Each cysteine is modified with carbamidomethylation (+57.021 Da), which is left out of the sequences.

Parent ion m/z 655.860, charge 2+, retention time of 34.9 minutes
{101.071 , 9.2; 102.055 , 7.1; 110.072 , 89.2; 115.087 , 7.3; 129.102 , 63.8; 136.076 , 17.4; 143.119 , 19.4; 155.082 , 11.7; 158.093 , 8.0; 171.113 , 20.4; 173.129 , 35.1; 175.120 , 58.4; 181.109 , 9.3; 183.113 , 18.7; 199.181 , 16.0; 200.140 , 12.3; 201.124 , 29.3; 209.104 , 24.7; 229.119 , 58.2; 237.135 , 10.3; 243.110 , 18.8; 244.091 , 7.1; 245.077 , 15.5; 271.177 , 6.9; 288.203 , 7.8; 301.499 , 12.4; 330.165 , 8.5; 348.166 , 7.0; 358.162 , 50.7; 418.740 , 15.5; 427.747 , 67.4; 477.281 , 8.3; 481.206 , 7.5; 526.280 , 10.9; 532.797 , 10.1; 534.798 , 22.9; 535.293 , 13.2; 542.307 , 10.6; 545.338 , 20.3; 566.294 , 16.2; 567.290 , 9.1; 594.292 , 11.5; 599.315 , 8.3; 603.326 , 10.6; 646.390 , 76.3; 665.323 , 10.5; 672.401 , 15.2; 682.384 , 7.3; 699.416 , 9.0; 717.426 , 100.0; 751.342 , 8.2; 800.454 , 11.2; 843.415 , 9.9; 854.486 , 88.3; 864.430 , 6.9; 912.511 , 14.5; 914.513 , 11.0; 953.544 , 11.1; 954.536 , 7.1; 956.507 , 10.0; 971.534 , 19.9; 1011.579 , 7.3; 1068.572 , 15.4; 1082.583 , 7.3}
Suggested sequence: LDEVHATGSLLR 99%
Molecular formula: C56H95N17O19; Calculated mass: 1309.6990 Da; Bond coverage: 9 of 11; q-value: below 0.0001; Stretches of unproven order: G8-L10
Matched peaks:
* 175.120 = y1
* 288.203 = y2
* 545.338 = y5
* 646.390 = y6
* 717.426 = y7
* 854.486 = y8
* 427.747 = y8++
* 953.544 = y9
* 477.281 = y9++
* 599.315 = y11++
* 229.119 = b2
* 358.162 = b3
* 594.292 = b5
* 665.323 = b6
* 158.093 = y1-NH3
* 271.177 = y2-NH3
* 699.416 = y7-H2O
* 418.740 = y8-H2O++
* 532.797 = y10-H2O++
* 201.124 = a2
* 330.165 = a3
* 566.294 = a5
* 181.109 = int. HA-CO
* 209.104 = int. HA
* 237.135 = int. VH
* 245.077 = int. DE
* 481.206 = int. DEVH
* 102.055 = E immonium
* 110.072 = H immonium

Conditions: The sample was prepared from Streptomyces peucetius subsp. caesius. The protease here was trypsin. Tandem mass spectra were obtained on Q Exactive HF by means of HCD fragmentation.